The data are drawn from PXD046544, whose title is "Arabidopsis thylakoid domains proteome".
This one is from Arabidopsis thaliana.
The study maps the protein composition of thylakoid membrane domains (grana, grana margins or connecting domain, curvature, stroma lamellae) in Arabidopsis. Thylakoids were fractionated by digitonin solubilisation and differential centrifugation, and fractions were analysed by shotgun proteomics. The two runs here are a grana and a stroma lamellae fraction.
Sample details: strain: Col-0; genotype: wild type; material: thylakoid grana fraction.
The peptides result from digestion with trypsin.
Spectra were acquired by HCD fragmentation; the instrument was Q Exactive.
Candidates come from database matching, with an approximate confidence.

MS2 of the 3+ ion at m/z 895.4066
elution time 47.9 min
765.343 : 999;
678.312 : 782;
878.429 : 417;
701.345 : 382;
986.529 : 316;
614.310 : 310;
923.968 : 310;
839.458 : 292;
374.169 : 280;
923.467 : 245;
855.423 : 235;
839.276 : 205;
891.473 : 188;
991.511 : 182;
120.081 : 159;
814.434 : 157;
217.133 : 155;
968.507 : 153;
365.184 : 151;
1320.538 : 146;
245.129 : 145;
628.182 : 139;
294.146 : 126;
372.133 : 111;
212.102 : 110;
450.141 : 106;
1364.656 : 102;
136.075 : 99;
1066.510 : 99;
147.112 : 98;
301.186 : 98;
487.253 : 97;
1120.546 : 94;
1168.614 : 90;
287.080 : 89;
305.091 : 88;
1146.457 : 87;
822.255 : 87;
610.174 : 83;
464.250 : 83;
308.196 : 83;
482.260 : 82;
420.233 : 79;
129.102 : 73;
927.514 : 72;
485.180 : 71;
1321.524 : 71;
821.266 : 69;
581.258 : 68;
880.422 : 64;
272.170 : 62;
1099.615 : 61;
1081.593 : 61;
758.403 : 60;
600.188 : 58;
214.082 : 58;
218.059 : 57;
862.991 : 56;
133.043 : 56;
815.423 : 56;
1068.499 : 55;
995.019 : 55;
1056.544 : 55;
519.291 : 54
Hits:
* GC(cam)SYC(cam)PNPPLSSPFELLSPSEAM(ox)K	very strong, 99%
Matched intensity: 73%
Bonds covered: 15 of 23
Precursor neutral mass: 2683.198 Da
Residues the ladder does not order: G1-C2, Y4-C5, P6-N7, P8-L10, P13-F14, S20-E21
Annotated peaks: y(7)+ 765.34, y(6)+ 678.31, y(8)+ 878.43, y(7)-CH4SO+ 701.35, y(6)-CH4SO+ 614.31, y(17)++ iso1 923.97, y(7)-H2O++ 374.17, y(17)++ 923.47, b(7)+ 839.28, y(9)+ 991.51, imm. F 120.08, PF-CO internal 217.13, y(3)+ 365.18, b(12)+ 1320.54, PF internal 245.13, b(5)+ 628.18, y(2)+ 294.15, C(cam)PN internal 372.13, PN internal 212.10, b(4)-H2O+ 450.14, imm. Y 136.08, y(1)+ 147.11, y(3)-CH4SO+ 301.19, y(9)-H2O++ 487.25, y(10)+ 1120.55, b(3)-H2O+ 287.08, b(3)+ 305.09, b(10)+ 1146.46, b(7)-NH3+ 822.26, b(5)-H2O+ 610.17, PPL internal 308.20, PPLSS internal 482.26, y(1)-H2O+ 129.10, y(9)-CH4SO+ 927.51, b(7)-H2O+ 821.27, y(5)+ 581.26, a(5)+ 600.19, b(2)+ 218.06, imm. C(cam) 133.04, PNPPL internal 519.29